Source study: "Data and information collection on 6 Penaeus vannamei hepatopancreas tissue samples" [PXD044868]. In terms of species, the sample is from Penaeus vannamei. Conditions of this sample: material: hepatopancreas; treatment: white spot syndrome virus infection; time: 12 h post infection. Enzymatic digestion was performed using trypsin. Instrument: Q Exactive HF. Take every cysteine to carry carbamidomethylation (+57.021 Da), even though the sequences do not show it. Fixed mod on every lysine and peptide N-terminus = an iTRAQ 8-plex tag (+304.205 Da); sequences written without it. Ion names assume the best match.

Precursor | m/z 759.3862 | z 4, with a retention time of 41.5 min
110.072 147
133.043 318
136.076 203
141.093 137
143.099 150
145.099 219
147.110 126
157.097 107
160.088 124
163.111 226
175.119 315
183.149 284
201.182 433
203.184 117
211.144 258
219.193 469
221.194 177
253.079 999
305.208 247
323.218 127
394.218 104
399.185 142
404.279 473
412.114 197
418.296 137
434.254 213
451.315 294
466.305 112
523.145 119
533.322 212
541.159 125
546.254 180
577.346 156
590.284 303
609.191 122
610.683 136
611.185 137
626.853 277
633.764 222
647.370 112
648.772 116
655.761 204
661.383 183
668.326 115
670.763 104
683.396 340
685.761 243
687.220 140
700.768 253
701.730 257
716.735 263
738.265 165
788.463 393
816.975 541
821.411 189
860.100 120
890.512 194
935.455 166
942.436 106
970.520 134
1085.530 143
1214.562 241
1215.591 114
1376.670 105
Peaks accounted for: 816.975 y12²⁺; 404.279 b1; 788.463 y11²⁺; 683.396 y9²⁺; 133.043 Imm-C(cam); 451.315 y1; 626.853 y8²⁺; 533.322 b2; 890.512 y13²⁺; 821.411 b4; 661.383 b3; 935.455 b6; 970.520 y14²⁺
Possible peptides:
  VEQCGGCCFGPLLTCRPSVTK (99%)
Modified residues: only the fixed ones | Chemical formula: C114[13C]14H212N36[15N]2O38S4 | Mass error: +1.3 ppm | From protein: Vascular endothelial growth factor 2 (VEGF2, A0A0S1LII1) | Species: Penaeus vannamei | Order taken from the database: P11-L12, T14-T20